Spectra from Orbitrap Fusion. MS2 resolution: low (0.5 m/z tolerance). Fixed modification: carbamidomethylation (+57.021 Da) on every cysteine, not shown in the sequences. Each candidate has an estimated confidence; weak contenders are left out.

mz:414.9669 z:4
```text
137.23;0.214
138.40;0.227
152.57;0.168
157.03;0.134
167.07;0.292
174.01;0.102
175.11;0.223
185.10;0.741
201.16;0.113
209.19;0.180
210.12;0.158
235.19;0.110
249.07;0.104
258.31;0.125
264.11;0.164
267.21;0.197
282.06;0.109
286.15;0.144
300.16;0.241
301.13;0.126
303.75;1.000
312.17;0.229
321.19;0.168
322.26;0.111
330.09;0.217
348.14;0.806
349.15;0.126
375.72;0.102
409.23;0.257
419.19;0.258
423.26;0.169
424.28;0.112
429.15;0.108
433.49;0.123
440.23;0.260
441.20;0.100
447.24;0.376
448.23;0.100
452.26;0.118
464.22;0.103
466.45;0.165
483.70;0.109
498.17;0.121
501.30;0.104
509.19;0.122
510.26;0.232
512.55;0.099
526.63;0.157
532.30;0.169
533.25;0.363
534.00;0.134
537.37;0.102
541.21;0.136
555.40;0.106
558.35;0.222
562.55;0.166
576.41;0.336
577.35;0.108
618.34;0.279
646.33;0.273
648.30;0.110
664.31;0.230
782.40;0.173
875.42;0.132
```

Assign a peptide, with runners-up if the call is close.
R(+10.01)HDNIK(+8.01)PSDEVYR(+10.01), firm

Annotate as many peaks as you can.
y2 348.14
y1 185.10
y3 447.24
b4 533.25
y4 576.41
y1-H2O 167.07
a5 618.34
b5 646.33
b7²⁺ 440.23
b3 419.19
b4²⁺ 267.21
b6 782.40
b2²⁺ 152.57
b2-H2O 286.15
b9²⁺ 541.21
y7 875.42
b8²⁺ 483.70
y4+i 577.35
y3+i 448.23

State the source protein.
Pre-mRNA-processing factor 39 (PRPF39, Q86UA1), residues 141 to 153.

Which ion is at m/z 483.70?
The ion b8²⁺ gives the peak at m/z 483.70; it corresponds to the first 8 residues (RHDNIKPS), charge 2+.

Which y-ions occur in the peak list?
y1, y2, y3, y4 and y7.

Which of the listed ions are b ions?
b2, b3, b4, b5, b6, b7, b8 and b9.